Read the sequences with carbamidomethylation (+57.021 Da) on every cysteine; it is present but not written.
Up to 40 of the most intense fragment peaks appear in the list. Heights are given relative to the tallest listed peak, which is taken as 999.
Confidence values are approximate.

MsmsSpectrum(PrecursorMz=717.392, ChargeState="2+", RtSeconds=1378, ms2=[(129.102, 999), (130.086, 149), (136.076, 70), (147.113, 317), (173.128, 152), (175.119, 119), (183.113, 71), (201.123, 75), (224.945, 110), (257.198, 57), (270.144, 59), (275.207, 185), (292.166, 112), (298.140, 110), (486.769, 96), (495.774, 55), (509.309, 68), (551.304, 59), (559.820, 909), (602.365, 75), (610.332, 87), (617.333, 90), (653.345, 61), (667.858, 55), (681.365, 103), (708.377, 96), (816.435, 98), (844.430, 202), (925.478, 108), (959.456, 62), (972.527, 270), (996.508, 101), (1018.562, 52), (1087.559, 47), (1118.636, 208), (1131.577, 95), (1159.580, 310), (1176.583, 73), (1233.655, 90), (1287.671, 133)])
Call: VTDPAGRVEAYKK
Assignment confidence: confident
Elemental formula: C63H104N18O20
Matched intensity: 76%
Cleavages seen: 7 of 12
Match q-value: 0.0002
Order taken from the database: P4-E9
Labelled peaks: {"y(1)-H2O": 129.10, "y(10)++": 559.82, "y(1)": 147.11, "b(11)": 1159.58, "y(10)": 1118.64, "y(2)": 275.21, "a(2)": 173.13, "y(1)-NH3": 130.09, "b(12)": 1287.67, "int(YK)": 292.17, "b(3)-H2O": 298.14, "b(9)": 925.48, "b(10)": 996.51, "precursor-H2O++": 708.38, "a(11)": 1131.58, "y(11)++": 617.33, "y(11)": 1233.66, "int(PAGRVE)": 610.33, "b(2)": 201.12, "b(2)-H2O": 183.11, "imm. Y": 136.08, "y(4)": 509.31, "y(10)-NH3++": 551.30, "y(2)-H2O": 257.20, "y(12)++": 667.86}

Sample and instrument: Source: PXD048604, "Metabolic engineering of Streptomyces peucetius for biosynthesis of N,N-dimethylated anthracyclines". The sample was obtained from Streptomyces peucetius subsp. caesius. Digested with trypsin. MS instrument: Q Exactive HF | fragmentation: HCD.